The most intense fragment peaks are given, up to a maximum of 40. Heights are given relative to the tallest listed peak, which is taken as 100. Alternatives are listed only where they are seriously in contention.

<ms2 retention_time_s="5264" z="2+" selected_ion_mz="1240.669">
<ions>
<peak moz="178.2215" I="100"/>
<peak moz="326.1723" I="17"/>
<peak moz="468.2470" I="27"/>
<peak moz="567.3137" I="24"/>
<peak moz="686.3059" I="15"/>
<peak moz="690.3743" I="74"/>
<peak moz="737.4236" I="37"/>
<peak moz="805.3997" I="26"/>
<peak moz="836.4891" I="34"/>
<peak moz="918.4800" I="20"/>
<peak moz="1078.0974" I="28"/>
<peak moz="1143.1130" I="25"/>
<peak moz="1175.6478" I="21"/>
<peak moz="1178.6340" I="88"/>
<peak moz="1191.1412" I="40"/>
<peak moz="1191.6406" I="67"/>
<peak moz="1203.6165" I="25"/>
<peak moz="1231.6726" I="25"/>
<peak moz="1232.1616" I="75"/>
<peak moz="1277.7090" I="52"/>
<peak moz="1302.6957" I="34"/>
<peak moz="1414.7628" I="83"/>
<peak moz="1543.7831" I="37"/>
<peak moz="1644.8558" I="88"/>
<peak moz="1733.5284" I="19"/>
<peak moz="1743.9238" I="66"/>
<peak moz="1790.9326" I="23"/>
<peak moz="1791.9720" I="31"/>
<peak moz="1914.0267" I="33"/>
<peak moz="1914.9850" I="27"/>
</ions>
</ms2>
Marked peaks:
690.3743 → y(4)
805.3997 → y(5) +D
918.4800 → y(6) +L
1178.6340 → y(8) +FL
1277.7090 → y(9) +V
1414.7628 → y(10) +H
1644.8558 → y(12) +TE
1743.9238 → y(13) +V
1914.0267 → y(15) +GL
1078.0974 → y(17)²⁺ +LQ
1191.1412 → y(19)²⁺ +PE
326.1723 → b(3) +VPE
567.3137 → b(5) +LQ
737.4236 → b(7) +GL
836.4891 → b(8) +V
1302.6957 → b(12)
1231.6726 → prec-H2O²⁺
1232.1616 → prec-NH3²⁺
468.2470 → int PELQ
1191.6406 → y(19)²⁺ iso1
What it could be:
1) VPELQGLVTEHVFLLDK[+114.0429]C[+57.0215]LR - 99%
Modified residues: a diglycine remnant of ubiquitin on K17 and carbamidomethylation on C18
Calculated mass: 2479.3257 Da
Bond coverage: 11 of 19
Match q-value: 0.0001
Protein's organism: Homo sapiens
Precursor neutral mass: 2479.323 Da
Order taken from the database: P2-E3, L4-Q5, G6-L7, T9-E10, F13-L14, K17-R20

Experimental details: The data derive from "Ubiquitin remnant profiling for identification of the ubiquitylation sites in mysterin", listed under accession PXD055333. The sample was prepared from Homo sapiens. HEK293T lysates trypsin-digested; K-ε-GG ubiquitin remnant peptides enriched (PTMScan kit); EASY-nLC 1200 C18 120-min gradient; Orbitrap Fusion Lumos DDA, HCD 30%. Recorded for this sample: strain: HEK293T; material: cells; genotype: mysterin RING finger and RZ finger mutant (H4014N/H4509A) overexpression; extract: K-ε-GG ubiquitin remnant peptide enrichment. Peptides were produced with trypsin as the protease. Measured on Orbitrap Fusion Lumos (HCD).